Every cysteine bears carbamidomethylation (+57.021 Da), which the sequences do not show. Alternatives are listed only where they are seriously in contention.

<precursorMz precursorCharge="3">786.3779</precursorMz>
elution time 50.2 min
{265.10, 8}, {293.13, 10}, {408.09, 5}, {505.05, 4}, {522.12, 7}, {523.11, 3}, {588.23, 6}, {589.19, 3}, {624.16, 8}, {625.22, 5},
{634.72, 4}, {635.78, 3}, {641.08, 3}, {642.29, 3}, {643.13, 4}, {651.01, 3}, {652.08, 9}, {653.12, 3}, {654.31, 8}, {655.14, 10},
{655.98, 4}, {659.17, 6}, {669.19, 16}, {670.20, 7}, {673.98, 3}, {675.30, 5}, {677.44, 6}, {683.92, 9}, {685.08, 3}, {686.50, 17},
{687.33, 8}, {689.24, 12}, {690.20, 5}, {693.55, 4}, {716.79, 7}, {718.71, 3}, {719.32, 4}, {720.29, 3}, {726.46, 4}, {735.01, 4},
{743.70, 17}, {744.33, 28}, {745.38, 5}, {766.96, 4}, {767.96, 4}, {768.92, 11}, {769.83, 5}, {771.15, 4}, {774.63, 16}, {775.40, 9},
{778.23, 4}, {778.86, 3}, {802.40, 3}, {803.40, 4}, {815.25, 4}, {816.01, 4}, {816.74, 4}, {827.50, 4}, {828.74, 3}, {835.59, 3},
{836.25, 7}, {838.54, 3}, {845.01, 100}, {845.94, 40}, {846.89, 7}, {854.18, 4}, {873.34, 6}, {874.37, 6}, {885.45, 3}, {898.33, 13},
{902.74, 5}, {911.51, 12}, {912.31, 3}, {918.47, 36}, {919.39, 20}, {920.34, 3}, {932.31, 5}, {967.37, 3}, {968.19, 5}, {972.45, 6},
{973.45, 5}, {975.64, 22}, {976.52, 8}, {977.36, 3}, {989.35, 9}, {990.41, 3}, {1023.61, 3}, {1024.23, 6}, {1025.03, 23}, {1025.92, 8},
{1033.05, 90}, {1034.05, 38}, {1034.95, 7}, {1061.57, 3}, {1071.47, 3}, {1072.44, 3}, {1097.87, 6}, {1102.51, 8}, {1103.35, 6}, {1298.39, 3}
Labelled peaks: 588.23 (y5), 689.24 (y6 +T), 802.40 (y7 +I), 873.34 (y8 +A), 972.45 (y9 +V), 1071.47 (y10 +V), 744.33 (y14^2+), 845.01 (y16^2+ +DS), 918.47 (y17^2+ +F), 1033.05 (y19^2+ +DN), 293.13 (b2 +YE), 408.09 (b3 +D), 522.12 (b4 +N), 669.19 (b5 +F), 1072.44 (b9), 652.08 (b5-17), 265.10 (a2), 975.64 (y18^2+ or b18-18^2+), 523.11 (b4 13C), 589.19 (y5 13C), 653.12 (b5-17 13C), 670.20 (b5 13C), 690.20 (y6 13C)
Top hit: YEDNFDSNSN(deam)VVVAITPTDKK, moderate, 65%; or YEDNFDSN(deam)SNVVVAITPTDKK, very low, 30%
The doubt is over which residue is modified.
Neutral mass: 2356.112 Da

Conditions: Protease: trypsin. Fragment ions were generated by CID. Low-resolution MS/MS; allow 0.5 m/z on fragment masses.